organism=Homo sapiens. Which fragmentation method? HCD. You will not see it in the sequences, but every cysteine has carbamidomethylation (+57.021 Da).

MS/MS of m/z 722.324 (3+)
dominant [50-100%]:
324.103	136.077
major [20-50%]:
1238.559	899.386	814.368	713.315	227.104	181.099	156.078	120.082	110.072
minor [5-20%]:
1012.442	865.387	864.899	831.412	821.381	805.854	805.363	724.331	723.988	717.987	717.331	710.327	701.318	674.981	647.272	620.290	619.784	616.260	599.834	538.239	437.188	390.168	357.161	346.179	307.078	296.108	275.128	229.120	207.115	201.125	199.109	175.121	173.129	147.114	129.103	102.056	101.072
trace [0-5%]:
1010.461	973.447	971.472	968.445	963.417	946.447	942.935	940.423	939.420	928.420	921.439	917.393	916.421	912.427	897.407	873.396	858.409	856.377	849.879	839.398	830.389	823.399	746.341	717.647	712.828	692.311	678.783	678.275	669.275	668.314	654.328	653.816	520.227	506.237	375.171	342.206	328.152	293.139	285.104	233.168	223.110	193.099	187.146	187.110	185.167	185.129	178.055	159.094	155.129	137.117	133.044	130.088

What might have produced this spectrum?
1. YCLTPEYPELGEPAHN(deam)HH (prob. 99%)

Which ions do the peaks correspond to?
136.077 -> immonium Y; 324.103 -> b2; 814.368 -> y14^2; 227.104 -> PE internal; 110.072 -> immonium H; 181.099 -> TP-18 internal; 1238.559 -> y11; 713.315 -> y6; 899.386 -> y8; 156.078 -> y1; 390.168 -> PEY internal; 864.899 -> y15^2; 701.318 -> y12^2; 620.290 -> y11^2+i; 619.784 -> y11^2; 199.109 -> TP internal; 805.363 -> y14-18^2; 437.188 -> b3; 357.161 -> y6^2; 102.056 -> immonium E; 538.239 -> b4; 296.108 -> a2; 616.260 -> y5; 275.128 -> y2-18; 805.854 -> y14-17^2; 375.171 -> CLT internal; 520.227 -> b4-18; 293.139 -> y2; 692.311 -> y12-18^2; 856.377 -> y15-17^2; 912.427 -> y16-18^2; 921.439 -> y16^2; 328.152 -> TPE internal; 133.044 -> immonium C(cam)

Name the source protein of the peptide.
Calponin-1 (CNN1, P51911), residues 272 to 289.